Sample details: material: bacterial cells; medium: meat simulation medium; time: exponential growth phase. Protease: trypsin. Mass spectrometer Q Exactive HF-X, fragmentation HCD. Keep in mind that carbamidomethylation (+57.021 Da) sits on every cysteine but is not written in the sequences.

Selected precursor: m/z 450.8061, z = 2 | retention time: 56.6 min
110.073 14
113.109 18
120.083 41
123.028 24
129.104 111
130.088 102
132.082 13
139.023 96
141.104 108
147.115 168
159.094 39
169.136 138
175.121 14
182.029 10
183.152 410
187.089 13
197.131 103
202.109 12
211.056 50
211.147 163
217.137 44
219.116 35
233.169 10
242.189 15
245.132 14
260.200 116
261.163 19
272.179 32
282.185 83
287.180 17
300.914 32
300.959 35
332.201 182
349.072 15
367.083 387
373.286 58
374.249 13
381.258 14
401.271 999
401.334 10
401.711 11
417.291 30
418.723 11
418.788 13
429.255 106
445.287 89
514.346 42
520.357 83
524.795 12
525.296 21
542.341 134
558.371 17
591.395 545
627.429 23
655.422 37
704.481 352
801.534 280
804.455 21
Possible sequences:
1. VPIAFLLK | 99%
Calculated monoisotopic mass: 899.5844 Da; Precursor error: +14.7 ppm; Share of listed intensity explained: 79%; Bonds covered: 7 of 7; Observed mass: 899.598 Da; Order taken from the database: none
Annotation: 120.083: imm F, 129.104: y1-H2O, 130.088: y1-NH3, 147.115: y1, 169.136: a2, 183.152: int. PI-CO, 197.131: b2, 211.147: int. PI, 219.116: int. AF, 233.169: int. FL-CO, 242.189: y2-H2O, 260.200: y2, 261.163: int. FL, 282.185: int. PIA, 332.201: int. IAF, 373.286: y3, 374.249: int. FLL, 381.258: b4, 401.271: y7++, 429.255: int. PIAF, 445.287: int. IAFL, 520.357: y4, 542.341: int. PIAFL, 591.395: y5, 655.422: int. PIAFLL, 704.481: y6, 801.534: y7